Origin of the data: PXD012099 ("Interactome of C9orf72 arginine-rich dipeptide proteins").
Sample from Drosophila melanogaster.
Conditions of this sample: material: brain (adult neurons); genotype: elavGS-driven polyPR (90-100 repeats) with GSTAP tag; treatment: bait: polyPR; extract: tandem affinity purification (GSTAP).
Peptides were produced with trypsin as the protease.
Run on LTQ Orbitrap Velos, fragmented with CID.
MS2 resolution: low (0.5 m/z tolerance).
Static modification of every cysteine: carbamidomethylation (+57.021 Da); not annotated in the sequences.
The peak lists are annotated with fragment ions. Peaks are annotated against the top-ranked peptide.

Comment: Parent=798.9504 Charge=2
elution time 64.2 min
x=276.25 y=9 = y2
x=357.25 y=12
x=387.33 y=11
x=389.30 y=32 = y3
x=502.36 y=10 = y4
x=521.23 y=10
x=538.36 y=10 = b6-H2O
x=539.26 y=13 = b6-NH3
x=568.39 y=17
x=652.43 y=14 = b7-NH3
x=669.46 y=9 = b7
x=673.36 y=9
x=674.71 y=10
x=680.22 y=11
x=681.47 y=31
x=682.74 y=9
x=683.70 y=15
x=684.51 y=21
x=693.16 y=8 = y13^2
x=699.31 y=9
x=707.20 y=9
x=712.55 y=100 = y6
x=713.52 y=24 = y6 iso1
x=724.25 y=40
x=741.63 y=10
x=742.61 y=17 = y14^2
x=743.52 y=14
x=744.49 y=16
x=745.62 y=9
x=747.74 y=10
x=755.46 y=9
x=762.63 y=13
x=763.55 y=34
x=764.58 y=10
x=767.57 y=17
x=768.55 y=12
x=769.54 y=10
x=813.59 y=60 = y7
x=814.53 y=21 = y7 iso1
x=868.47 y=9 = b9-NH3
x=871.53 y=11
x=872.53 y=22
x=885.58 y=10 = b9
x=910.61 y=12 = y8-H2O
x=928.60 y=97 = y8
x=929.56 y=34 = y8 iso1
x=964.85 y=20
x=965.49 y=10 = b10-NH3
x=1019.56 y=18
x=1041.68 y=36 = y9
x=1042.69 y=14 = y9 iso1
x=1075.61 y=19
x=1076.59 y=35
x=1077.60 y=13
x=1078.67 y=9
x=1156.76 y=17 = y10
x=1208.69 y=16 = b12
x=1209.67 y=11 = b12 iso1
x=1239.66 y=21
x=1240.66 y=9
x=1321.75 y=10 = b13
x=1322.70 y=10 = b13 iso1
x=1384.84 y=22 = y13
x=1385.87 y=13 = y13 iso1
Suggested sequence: LVGGNDLDTPLIITR [secure, 99%]
Formula: C70H121N19O23
Backbone bonds with an ion: 10 of 14
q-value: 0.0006
Neutral mass: 1595.886 Da